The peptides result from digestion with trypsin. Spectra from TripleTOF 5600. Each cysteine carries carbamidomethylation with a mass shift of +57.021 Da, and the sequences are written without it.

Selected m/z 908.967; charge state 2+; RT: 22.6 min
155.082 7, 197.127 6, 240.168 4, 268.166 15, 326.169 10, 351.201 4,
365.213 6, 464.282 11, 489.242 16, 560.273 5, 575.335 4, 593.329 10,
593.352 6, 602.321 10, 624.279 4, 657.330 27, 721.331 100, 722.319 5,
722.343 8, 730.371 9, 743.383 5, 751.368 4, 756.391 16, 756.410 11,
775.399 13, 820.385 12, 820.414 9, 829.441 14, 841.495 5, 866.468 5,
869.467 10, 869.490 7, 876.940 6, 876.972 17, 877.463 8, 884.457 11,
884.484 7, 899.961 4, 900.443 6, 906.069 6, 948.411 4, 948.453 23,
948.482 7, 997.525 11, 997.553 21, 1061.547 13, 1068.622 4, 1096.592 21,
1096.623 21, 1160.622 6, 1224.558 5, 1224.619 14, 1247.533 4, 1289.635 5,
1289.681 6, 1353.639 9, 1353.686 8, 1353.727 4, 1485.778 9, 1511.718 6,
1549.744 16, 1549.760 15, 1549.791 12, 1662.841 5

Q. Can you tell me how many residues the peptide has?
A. Its length is 17 residues.

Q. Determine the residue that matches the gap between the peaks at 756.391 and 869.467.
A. For a gap of 113.076, the match is leucine or isoleucine (L/I), with residue mass 113.084.

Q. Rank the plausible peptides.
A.
#1 PGLPVEYLQVPSASM(ox)GR: 0.99

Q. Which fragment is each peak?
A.
| m/z | ion |
|---|---|
| 155.08 | b2 |
| 197.13 | int. PV |
| 240.17 | a3 |
| 268.17 | b3 |
| 326.17 | int. PVE |
| 365.21 | b4 |
| 464.28 | b5 |
| 560.27 | y6-CH4SO |
| 593.33 | b6 |
| 624.28 | y6 |
| 657.33 | y7-CH4SO |
| 721.33 | y7 |
| 730.37 | int. PVEYLQ |
| 743.38 | y14-CH4SO++ |
| 756.39 | b7 |
| 775.40 | y14++ |
| 820.39 | y8 |
| 869.47 | b8 |
| 884.46 | y9-CH4SO |
| 899.96 | precursor-H2O++ |
| 900.44 | precursor-NH3++ |
| 948.45 | y9 |
| 997.53 | b9 |
| 1061.55 | y10 |
| 1096.59 | b10 |
| 1224.62 | y11 |
| 1353.64 | y12 |
| 1549.76 | y14 |
| 1662.84 | y15 |

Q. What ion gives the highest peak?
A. m/z 721.331, ion y7, the last 7 residues (PSASMGR), charge 1+.

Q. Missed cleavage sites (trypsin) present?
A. No, none.

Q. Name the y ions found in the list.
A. y6, y7, y8, y9, y10, y11, y12, y14 and y15.

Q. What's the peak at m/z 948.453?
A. Ion: y9. m/z: 948.453. Corresponds to the last 9 residues (QVPSASMGR), charge 1+.